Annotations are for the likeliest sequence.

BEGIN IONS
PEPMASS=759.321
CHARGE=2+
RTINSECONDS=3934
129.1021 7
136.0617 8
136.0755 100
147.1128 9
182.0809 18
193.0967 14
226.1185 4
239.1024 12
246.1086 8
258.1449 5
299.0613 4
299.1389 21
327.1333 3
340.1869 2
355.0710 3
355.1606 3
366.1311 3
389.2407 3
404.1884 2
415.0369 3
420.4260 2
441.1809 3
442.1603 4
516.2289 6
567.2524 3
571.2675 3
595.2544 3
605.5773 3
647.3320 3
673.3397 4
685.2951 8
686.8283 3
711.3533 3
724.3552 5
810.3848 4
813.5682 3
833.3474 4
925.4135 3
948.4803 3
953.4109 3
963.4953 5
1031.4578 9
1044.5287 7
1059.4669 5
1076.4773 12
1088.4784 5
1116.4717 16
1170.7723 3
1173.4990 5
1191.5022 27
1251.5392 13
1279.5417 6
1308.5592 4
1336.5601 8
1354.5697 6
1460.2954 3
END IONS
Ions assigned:
m/z 136.08: Imm-Y
m/z 1191.50: y11
m/z 299.14: a2
m/z 182.08: y1
m/z 1116.47: b10
m/z 1251.54: a11
m/z 239.10: y2
m/z 1076.48: y10
m/z 685.30: b5
m/z 1336.56: b12
m/z 1279.54: b11
m/z 1354.57: y12
m/z 1088.48: a10
m/z 1173.50: y11-H2O
m/z 833.35: y8
m/z 1308.56: a12
m/z 442.16: b3
m/z 327.13: b2
m/z 595.25: int(PGGYGY)
m/z 366.13: int(YDS)
ID: YYDSRPGGYGYGY
Match probability: 0.99
Theoretical neutral mass: 1516.6259 Da | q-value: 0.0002 | Source protein: RNA-binding protein 3 (RBM3, P98179) | Residues: 117-129 | Species: Homo sapiens

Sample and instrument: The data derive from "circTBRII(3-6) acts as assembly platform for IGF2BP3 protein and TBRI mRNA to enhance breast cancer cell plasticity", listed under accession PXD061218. Biological source: Homo sapiens. The sample: strain: MDA-MB-231; material: cell lysate; extract: RNA pull-down with biotinylated antisense probe, on-bead tryptic digest. Enzymatic digestion was performed using trypsin. Mass spectrometer: Orbitrap Exploris 480. Fragmentation method: HCD.